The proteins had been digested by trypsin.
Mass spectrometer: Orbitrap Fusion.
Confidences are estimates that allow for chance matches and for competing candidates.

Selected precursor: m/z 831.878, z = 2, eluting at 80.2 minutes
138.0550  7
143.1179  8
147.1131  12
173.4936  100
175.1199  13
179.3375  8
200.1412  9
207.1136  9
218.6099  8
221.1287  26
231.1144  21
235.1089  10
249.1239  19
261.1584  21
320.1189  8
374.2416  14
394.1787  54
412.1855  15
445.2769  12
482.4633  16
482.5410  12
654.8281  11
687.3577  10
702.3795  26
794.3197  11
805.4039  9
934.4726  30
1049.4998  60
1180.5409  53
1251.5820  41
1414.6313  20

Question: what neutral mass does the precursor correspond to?
1661.741 Da, calculated as (m/z − 1.00728) × 2.

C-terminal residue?
K, lysine.

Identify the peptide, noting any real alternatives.
FTYAMDTMEQALNK
Confidence: secure

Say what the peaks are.
mz,ion
147.1131,y1
207.1136,int. YA-CO
221.1287,a2
231.1144,b2-H2O
235.1089,int. YA
249.1239,b2
261.1584,y2
374.2416,y3
394.1787,b3-H2O
412.1855,b3
445.2769,y4
702.3795,y6
934.4726,y8
1049.4998,y9
1180.5409,y10
1251.5820,y11
1414.6313,y12

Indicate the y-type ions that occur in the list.
y1, y2, y3, y4, y6, y8, y9, y10, y11 and y12.

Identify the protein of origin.
Nebulin isoform 3 (A0A481BBQ7), residues 1696 to 1709; it is shared, with other genes numbering 30.

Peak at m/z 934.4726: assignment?
Identity of m/z 934.4726: y8 - the last 8 residues (TMEQALNK), charge 1+.

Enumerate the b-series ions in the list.
b2 and b3.